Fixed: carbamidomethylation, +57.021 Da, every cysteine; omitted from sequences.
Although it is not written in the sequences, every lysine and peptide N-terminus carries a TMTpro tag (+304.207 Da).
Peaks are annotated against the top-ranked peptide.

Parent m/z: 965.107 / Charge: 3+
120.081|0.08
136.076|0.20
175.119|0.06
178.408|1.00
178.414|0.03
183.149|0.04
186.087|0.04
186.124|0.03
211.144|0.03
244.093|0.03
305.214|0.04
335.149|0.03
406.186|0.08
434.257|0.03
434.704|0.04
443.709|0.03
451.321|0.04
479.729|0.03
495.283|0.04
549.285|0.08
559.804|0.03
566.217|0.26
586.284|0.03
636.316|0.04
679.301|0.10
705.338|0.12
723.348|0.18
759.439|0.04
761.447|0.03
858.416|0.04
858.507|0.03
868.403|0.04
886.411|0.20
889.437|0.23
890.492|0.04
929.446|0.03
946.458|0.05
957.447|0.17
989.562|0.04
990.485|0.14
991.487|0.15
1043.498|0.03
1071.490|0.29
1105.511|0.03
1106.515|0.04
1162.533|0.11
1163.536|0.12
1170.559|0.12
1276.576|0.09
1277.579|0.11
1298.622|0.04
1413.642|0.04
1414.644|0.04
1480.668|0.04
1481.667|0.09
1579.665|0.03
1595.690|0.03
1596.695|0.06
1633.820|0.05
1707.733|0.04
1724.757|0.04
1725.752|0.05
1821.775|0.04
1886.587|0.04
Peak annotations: b7 1071.490, y4 566.217, y7 889.437, Imm-Y 136.076, b5 886.411, b4 723.348, b6 957.447, y8+i 991.487, y8 990.485, b4-18 705.338, b8 1170.559, y10+i 1163.536, y11+i 1277.579, y10 1162.533, y5 679.301, y11 1276.576, b2 549.285, y3 406.186, Imm-F 120.081, y1 175.119, PL-28 internal 183.149, a5 858.416, b10+i 1414.644, b10 1413.642, y9+i 1106.515, b3 636.316, AN internal 186.087, b9 1298.622, intact tag 305.214, y13 1480.668, b5-18 868.403, y9 1105.511, a7 1043.498, y14 1595.690, PL internal 211.144, QD internal 244.093, y2 335.149, b1 434.257
Hits:
#1 EDSSYANVQDGFNGDTPLICACR - 0.99
Modified residues: only the fixed ones | Elemental formula: C114[13C]7H186N32[15N]2O44S2 | Monoisotopic mass: 2892.2979 Da | Intensity explained: 64% | Protein match: Ankyrin repeat domain-containing protein 22 (ANKRD22, Q5VYY1) | Position in protein: 27-49 | Species: Homo sapiens | Order taken from the database: G11-F12, P17-L18

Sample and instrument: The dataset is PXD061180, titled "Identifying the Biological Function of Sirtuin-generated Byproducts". Species of origin: Homo sapiens. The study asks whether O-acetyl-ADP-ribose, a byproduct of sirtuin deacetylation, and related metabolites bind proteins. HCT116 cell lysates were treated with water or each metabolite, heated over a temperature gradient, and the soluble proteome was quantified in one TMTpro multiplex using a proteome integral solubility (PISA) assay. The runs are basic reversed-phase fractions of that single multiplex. Conditions of this sample: strain: HCT116; material: cell lysate; extract: soluble fraction after 48-58 °C heat gradient; multiplexed treatments: water control, O-acetyl-ADP-ribose, ADP-ribose, nicotinamide, NAD, AMP (1 mM each). Digestion protease: trypsin. Precursors were fragmented using HCD; instrument: Orbitrap Fusion Lumos.